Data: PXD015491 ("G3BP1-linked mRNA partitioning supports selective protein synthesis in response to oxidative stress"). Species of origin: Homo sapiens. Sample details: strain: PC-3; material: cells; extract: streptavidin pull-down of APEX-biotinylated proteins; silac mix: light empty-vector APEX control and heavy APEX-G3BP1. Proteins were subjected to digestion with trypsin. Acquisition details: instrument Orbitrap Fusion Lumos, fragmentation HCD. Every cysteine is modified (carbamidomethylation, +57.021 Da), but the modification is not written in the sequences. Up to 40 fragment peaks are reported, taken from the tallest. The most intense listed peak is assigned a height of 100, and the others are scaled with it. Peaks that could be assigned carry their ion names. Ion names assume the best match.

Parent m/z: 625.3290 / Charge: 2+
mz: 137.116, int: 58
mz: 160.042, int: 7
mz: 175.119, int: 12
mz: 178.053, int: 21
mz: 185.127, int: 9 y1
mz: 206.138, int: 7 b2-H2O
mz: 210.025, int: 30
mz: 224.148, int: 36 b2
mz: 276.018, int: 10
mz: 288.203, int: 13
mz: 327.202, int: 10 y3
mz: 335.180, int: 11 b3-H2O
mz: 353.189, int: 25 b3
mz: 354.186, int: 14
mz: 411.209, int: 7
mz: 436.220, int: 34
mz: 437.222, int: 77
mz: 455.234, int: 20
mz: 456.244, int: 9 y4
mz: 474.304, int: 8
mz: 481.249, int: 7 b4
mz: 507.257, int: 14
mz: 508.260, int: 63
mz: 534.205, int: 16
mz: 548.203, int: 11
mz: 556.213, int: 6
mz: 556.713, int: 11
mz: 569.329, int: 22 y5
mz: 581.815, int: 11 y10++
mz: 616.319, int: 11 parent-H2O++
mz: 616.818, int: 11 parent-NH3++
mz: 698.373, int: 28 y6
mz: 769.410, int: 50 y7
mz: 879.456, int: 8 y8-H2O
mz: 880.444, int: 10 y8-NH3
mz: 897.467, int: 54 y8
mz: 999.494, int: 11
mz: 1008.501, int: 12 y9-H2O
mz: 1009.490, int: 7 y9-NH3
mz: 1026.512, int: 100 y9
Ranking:
  SK[Label:13C(6)15N(2)]EQAELEAAR[Label:13C(6)15N(4)]	confident
Monoisotopic mass: 1248.6429 Da
Matched intensity: 50%
From protein: Plectin (PLEC, Q15149)
Protein positions: 2098-2108
Protein's organism: Homo sapiens
Measured neutral mass: 1248.643 Da
Order not shown by the fragments: none